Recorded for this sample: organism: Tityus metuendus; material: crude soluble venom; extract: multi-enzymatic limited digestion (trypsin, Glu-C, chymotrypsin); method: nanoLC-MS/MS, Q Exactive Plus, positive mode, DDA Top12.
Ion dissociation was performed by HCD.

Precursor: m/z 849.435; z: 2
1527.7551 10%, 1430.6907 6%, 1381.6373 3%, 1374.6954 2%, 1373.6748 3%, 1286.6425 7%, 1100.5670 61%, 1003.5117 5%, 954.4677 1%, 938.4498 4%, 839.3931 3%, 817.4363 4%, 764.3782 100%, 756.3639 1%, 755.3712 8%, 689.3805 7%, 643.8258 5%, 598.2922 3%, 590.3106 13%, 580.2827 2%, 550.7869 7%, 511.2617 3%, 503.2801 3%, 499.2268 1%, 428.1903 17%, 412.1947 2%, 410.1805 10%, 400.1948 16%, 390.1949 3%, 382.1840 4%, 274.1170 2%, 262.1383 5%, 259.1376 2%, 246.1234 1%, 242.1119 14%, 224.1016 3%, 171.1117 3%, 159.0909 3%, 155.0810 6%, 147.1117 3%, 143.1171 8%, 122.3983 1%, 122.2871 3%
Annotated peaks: 147.11 -> y1; 262.14 -> y2; 390.19 -> y3; 503.28 -> y4; 590.31 -> y5; 689.38 -> y6; 817.44 -> y7; 1003.51 -> y8; 1100.57 -> y9; 550.79 -> y9^2+; 1286.64 -> y10; 643.83 -> y10^2+; 1373.67 -> y11; 1430.69 -> y12; 1527.76 -> y13; 764.38 -> y13^2+; 171.11 -> b2; 598.29 -> b6; 755.37 -> y13-H2O^2+; 580.28 -> b6-H2O; 143.12 -> a2; 155.08 -> int PG; 224.10 -> int PGS-H2O; 242.11 -> int PGS; 246.12 -> int SW-CO; 274.12 -> int SW; 412.19 -> int PWQ; 428.19 -> int PGSW; 511.26 -> int PWQV; 159.09 -> immonium W
Assignment: AVPGSWPWQVSLQDK - 0.99
Formula: C79H116N20O22 | Bond coverage: 13 of 14 | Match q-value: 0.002 | Precursor neutral mass: 1696.855 Da